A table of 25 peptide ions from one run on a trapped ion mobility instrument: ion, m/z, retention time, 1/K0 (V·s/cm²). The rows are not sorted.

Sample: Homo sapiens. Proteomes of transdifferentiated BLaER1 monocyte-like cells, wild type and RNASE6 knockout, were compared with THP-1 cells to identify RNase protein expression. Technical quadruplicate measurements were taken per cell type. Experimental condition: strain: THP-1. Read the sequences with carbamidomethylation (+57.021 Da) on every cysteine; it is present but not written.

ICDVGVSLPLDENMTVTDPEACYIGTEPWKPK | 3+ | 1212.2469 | 84.2 min | 1.118
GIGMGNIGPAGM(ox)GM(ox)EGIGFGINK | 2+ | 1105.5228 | 71.5 min | 1.212
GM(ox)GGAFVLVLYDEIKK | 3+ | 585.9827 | 81.3 min | 0.897
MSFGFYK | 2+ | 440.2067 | 51.1 min | 0.769
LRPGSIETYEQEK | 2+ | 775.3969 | 23.5 min | 1.026
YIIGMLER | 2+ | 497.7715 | 57.3 min | 0.838
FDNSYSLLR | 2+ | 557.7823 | 48.2 min | 0.886
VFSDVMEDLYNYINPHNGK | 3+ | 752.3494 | 87.9 min | 0.921
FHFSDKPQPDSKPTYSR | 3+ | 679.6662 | 19.6 min | 0.869
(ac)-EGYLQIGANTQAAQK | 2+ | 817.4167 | 47.6 min | 1.099
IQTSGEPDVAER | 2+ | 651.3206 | 16.4 min | 0.911
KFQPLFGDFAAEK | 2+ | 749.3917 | 62.1 min | 1.043
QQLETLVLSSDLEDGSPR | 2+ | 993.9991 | 71.3 min | 1.169
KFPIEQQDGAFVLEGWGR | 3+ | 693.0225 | 76.6 min | 0.857
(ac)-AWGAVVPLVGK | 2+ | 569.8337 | 75.8 min | 0.867
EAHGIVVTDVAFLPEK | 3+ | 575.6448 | 67.0 min | 0.815
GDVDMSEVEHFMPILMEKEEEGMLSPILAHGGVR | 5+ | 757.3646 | 89.9 min | 1.005
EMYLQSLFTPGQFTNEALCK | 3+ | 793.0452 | 87.6 min | 0.927
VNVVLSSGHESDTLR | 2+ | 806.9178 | 30.1 min | 1.098
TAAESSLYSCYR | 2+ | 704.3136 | 29.4 min | 0.954
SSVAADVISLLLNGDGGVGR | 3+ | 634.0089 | 94.3 min | 0.918
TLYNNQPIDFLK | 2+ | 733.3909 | 69.1 min | 1.001
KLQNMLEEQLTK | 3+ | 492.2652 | 43.8 min | 0.731
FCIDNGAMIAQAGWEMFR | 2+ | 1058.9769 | 88.7 min | 1.182
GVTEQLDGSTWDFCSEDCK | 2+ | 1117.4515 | 65.8 min | 1.176